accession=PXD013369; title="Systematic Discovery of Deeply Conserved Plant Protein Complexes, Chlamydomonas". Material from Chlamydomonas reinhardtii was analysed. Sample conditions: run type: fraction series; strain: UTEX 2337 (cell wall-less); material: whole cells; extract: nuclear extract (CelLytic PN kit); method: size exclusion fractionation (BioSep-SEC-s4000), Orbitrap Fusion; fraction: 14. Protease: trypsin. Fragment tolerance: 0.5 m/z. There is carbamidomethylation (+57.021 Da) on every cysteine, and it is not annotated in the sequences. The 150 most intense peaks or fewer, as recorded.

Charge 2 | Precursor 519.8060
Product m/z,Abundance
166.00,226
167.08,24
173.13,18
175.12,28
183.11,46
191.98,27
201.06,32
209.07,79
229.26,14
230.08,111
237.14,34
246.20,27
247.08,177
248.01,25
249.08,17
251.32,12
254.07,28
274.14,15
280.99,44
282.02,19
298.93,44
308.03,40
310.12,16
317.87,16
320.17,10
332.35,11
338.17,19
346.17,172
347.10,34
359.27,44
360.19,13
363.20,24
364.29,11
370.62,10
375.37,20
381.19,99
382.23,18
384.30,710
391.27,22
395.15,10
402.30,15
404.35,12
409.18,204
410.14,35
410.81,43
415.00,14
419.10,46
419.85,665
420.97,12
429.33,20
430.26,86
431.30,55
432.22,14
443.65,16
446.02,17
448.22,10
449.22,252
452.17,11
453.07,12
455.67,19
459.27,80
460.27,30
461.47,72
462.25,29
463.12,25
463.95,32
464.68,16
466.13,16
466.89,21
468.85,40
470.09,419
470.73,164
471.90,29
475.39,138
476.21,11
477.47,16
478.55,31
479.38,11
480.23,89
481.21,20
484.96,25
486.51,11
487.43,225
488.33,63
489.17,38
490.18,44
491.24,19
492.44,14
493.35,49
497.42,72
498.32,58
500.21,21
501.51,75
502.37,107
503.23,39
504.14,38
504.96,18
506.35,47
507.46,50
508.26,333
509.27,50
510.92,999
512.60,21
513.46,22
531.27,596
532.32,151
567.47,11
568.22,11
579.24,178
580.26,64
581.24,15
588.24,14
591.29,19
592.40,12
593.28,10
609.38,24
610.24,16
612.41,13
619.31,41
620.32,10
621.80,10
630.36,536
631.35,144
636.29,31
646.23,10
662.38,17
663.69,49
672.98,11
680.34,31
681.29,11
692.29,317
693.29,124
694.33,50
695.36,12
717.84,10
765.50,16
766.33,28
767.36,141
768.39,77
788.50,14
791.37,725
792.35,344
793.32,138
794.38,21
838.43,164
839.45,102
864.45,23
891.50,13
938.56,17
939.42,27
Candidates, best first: {"VTAHVTALAR": "secure"}
Chemical formula: C45H79N15O13; Backbone bonds with an ion: 9 of 9; Measured neutral mass: 1037.597 Da
Annotation: 175.12 (y1 +R), 246.20 (y2 +A), 359.27 (y3 +L), 430.26 (y4 +A), 531.27 (y5 +T), 630.36 (y6 +V), 767.36 (y7 +H), 384.30 (y7++), 838.43 (y8 +A), 419.85 (y8++), 939.42 (y9 +T), 470.09 (y9++), 201.06 (b2 +VT), 409.18 (b4 +AH), 508.26 (b5 +V), 609.38 (b6 +T), 680.34 (b7 +A), 864.45 (b9 +LA), 183.11 (b2-H2O), 254.07 (b3-H2O), 490.18 (b5-H2O), 381.19 (a4), 480.23 (a5), 510.92 (parent-H2O++), 360.19 (y3 13C), 410.14 (b4 13C), 491.24 (b5-H2O 13C), 509.27 (b5 13C), 532.32 (y5 13C), 631.35 (y6 13C), 681.29 (b7 13C), 768.39 (y7 13C), 839.45 (y8 13C)